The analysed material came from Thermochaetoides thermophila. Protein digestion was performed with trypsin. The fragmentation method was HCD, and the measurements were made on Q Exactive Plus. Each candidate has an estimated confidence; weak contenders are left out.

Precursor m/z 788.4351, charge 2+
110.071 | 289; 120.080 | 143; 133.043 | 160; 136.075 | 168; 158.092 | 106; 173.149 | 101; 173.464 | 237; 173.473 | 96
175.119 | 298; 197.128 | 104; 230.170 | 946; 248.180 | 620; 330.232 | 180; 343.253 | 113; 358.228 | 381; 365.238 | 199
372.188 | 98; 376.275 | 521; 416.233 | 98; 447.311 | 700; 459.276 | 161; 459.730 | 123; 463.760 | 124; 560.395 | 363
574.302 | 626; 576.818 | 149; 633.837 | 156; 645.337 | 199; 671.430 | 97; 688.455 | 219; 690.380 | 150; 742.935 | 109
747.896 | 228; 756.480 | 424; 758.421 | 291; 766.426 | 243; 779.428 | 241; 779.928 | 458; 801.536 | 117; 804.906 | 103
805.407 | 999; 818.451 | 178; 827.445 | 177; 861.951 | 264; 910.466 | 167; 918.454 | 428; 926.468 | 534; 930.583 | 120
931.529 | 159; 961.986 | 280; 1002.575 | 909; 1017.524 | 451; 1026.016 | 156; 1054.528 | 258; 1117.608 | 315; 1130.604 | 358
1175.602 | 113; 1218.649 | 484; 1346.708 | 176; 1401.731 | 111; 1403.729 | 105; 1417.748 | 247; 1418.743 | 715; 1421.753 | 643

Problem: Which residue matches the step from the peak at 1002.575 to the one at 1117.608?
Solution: Measured gap 115.033 versus residue mass 115.027: a match to aspartate (D).

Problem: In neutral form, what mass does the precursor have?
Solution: The m/z less the proton mass (1.00728), all multiplied by 2, is 1574.856 Da.

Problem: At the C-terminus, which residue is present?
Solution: Arginine, i.e. R.

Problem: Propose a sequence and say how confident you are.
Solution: (tmt)-QTDALC(cam)VLLTGR, secure

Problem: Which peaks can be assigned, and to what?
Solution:
- 175.119: y1
- 818.451: y7
- 931.529: y8
- 1002.575: y9
- 1117.608: y10
- 1218.649: y11
- 358.228: b1
- 459.276: b2
- 574.302: b3
- 645.337: b4
- 758.421: b5
- 918.454: b6
- 1017.524: b7
- 1130.604: b8
- 158.092: y1-NH3
- 330.232: a1
- 779.428: p-H2O++
- 779.928: p-NH3++
- 133.043: immonium C(cam)
- 230.170: whole tag

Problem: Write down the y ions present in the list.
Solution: y1, y7, y8, y9, y10 and y11.

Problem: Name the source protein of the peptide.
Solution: Swiss Army Knife RNA repair protein HAD domain-containing protein (CTHT_0048850, G0SB46, Chaetomium thermophilum), residues 170 to 181.

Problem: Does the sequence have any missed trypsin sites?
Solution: No missed sites.

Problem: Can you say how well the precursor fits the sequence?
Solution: Error -6.1 ppm vs. calculated m/z 788.4399.